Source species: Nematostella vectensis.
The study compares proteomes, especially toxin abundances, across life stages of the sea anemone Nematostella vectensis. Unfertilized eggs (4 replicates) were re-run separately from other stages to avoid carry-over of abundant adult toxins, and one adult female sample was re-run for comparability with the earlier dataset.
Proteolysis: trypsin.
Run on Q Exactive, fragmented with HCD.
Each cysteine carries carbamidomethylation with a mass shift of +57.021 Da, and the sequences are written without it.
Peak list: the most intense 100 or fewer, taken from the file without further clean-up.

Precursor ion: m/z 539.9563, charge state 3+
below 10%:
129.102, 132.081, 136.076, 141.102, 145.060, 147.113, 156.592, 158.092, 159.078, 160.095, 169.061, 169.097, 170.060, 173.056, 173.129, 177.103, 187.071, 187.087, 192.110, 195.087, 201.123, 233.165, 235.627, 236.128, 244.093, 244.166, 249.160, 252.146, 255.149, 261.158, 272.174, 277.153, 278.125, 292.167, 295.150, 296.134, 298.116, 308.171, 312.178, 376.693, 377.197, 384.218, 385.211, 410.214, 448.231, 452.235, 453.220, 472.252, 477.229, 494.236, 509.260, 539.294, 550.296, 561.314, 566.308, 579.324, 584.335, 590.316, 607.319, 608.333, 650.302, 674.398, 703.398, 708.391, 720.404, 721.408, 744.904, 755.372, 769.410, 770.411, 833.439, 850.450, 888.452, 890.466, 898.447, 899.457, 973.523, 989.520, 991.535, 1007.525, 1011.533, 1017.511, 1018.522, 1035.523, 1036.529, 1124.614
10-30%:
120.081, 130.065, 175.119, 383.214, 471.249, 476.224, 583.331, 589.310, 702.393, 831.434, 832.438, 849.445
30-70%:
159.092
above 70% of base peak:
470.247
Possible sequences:
#1 EGLGHLLEWISAHR - 99%
Modified residues: none | Monoisotopic mass: 1616.8423 Da | Error: +2.9 ppm | Intensity explained: 79% | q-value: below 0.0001 | Protein match: Decapping nuclease (NEMVEDRAFT_v1g143699, A7T2Z4) | Protein positions: 61-74 | Protein's organism: Nematostella vectensis | Stretches of unproven order: L3-H5
Fragment annotation: y1 175.119; y2 312.178; y2++ 156.592; y3 383.214; y3++ 192.110; y4 470.247; y4++ 235.627; y5 583.331; y5++ 292.167; y6 769.410; y6++ 385.211; y7 898.447; y8 1011.533; y9 1124.614; y13++ 744.904; b2 187.071; b5 494.236; b6 607.319; b7 720.404; b8 849.445; b9 1035.523; y1-NH3 158.092; y2-NH3 295.150; y4-H2O 452.235; y4-NH3 453.220; y5-NH3 566.308; y6-NH3++ 376.693; b2-H2O 169.061; b5-H2O 476.224; b6-H2O 589.310; b7-H2O 702.393; b8-H2O 831.434; b9-H2O 1017.511; b9-H2O++ 509.260; a2 159.078; a6 579.324; a9 1007.525; internal IS-CO 173.129; internal GH 195.087; internal IS 201.123; internal SAH-H2O 278.125; internal SAH 296.134; internal LGH 308.171; immonium W 159.092; immonium W isotope 160.095; y4++ isotope 236.128; y6-NH3++ isotope 377.197; y3 isotope 384.218; y4 isotope 471.249; y4 2nd isotope 472.252; b5-H2O isotope 477.229; y5 isotope 584.335; b6-H2O isotope 590.316; b7-H2O isotope 703.398; b7 isotope 721.408; y6 isotope 770.411; b8-H2O isotope 832.438; b8-H2O 2nd isotope 833.439; b8 isotope 850.450; y7 isotope 899.457; b9-H2O isotope 1018.522; b9 isotope 1036.529